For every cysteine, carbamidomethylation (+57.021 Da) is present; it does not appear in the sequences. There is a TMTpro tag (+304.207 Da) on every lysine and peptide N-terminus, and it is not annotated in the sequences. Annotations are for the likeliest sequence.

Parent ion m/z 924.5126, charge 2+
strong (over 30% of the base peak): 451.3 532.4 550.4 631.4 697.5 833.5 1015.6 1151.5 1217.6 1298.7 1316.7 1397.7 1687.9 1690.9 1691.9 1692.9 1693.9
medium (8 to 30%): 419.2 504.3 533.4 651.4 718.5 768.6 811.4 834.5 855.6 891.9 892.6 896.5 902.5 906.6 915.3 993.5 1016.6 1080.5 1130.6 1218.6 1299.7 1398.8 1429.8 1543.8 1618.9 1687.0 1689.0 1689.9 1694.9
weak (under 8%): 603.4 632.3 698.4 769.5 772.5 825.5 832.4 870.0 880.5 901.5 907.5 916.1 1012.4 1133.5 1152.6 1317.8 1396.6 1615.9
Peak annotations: 451.3 [y1], 550.4 [y2], 697.5 [y3], 768.6 [y4], 855.6 [y5], 1015.6 [y6], 1130.6 [y7], 1217.6 [y8], 1316.7 [y9], 1429.8 [y10], 419.2 [b1], 532.4 [b2], 631.4 [b3], 718.5 [b4], 833.5 [b5], 993.5 [b6], 1080.5 [b7], 1151.5 [b8], 1298.7 [b9], 1397.7 [b10], 1133.5 [b8-H2O], 504.3 [a2], 603.4 [a3], 915.3 [parent-H2O^2+], 632.3 [b3 M+1], 698.4 [y3 M+1], 769.5 [y4 M+1], 834.5 [b5 M+1], 1016.6 [y6 M+1], 1152.6 [b8 M+1], 1218.6 [y8 M+1], 1317.8 [y9 M+1], 1398.8 [b10 M+1]
Proposed sequence: NIVSDCSAFVK
Assignment confidence: 99%
Calculated mass: 1847.0108 Da | Mass error: -0.1 ppm | Share of listed intensity explained: 65% | Measured neutral mass: 1847.011 Da

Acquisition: Taxon: Homo sapiens. The sample: material: retina (macular punch inferior to fovea); mixed in multiplex: post-mortem interval 12 h and 18 h, 7 donors; fraction: high pH fraction 29% acetonitrile. Enzymatic digestion was performed using trypsin. Acquired on Orbitrap Eclipse with CID. MS2 resolution: low (0.5 m/z tolerance).